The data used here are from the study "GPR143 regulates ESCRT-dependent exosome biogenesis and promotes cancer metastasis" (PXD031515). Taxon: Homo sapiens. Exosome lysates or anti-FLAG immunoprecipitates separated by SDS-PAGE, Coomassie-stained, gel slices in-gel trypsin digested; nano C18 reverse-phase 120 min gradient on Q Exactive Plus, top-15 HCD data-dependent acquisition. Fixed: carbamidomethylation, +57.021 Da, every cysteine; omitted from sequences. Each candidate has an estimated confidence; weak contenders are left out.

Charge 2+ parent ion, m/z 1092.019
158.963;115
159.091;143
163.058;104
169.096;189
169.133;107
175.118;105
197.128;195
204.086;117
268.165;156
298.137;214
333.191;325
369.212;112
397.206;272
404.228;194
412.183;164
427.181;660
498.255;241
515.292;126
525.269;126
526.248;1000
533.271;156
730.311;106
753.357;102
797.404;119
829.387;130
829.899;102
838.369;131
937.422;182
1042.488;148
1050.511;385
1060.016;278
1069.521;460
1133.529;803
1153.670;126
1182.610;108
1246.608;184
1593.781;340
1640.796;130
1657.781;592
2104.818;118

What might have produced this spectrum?
VPAEEPANELPM(ox)NEIEAWK
P(correct): 99%
Next best: none in contention

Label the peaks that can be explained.
333.191 y2 | 404.228 y3 | 533.271 y4 | 1133.529 y9 | 1246.608 y10 | 1657.781 y14 | 829.387 y14++ | 1042.488 y18++ | 197.128 b2 | 268.165 b3 | 397.206 b4 | 526.248 b5 | 937.422 b9 | 1050.511 b10 | 1069.521 y9-CH4SO | 1182.610 y10-CH4SO | 1593.781 y14-CH4SO | 797.404 y14-CH4SO++ | 169.133 a2 | 369.212 a4 | 498.255 a5 | 1060.016 precursor-CH4SO++ | 169.096 int PA | 298.137 int PAE | 412.183 int EPAN | 427.181 int PAEE | 525.269 int PANEL | 730.311 int PM(ox)NEIE | 159.091 imm W | 829.899 y14++ isotope

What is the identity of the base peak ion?
mz=526.248; ion=b5; description=the first 5 residues (VPAEE), charge 1+

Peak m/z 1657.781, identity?
The peak at m/z 1657.781 comes from y14, that is, the last 14 residues (PANELPMNEIEAWK), charge 1+.

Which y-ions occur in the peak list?
y2, y3, y4, y9, y10, y14 and y18.